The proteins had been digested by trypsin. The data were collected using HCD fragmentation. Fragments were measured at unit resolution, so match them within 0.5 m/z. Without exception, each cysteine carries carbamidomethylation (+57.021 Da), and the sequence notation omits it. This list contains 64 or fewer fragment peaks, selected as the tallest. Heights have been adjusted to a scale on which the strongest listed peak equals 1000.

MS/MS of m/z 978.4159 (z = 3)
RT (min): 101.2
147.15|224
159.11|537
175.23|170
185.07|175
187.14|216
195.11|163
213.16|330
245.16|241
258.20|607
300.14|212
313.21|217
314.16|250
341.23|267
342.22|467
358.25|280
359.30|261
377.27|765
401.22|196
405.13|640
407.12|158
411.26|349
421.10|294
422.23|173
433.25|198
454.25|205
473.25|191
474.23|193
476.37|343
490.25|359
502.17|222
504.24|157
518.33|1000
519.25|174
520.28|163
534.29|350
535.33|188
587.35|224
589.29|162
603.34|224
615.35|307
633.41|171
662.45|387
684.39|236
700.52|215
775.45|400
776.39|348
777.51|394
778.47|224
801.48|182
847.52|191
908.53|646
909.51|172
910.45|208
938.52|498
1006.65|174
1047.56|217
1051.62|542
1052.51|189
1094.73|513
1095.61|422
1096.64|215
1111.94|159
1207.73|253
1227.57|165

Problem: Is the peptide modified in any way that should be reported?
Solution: Yes, the following: oxidation on M3.

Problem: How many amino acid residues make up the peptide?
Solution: Residue count: 23.

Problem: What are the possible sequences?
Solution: CPM[Oxidation]IPCYISSPDECLWMDWVTEK, probability 98%

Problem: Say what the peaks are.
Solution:
ion	m/z
y1	147.15
y3	377.27
y4	476.37
y5	662.45
y6	777.51
y7	908.53
y8	1094.73
y9	1207.73
y10²⁺	684.39
b2	258.20
b3	405.13
b4	518.33
b5	615.35
b6	775.45
b7	938.52
b8	1051.62
a5	587.35
a7	910.45
immonium W	159.11
b4 M+1	519.25
y6 M+1	778.47
y7 M+1	909.51
b8 M+1	1052.51
y8 M+1	1095.61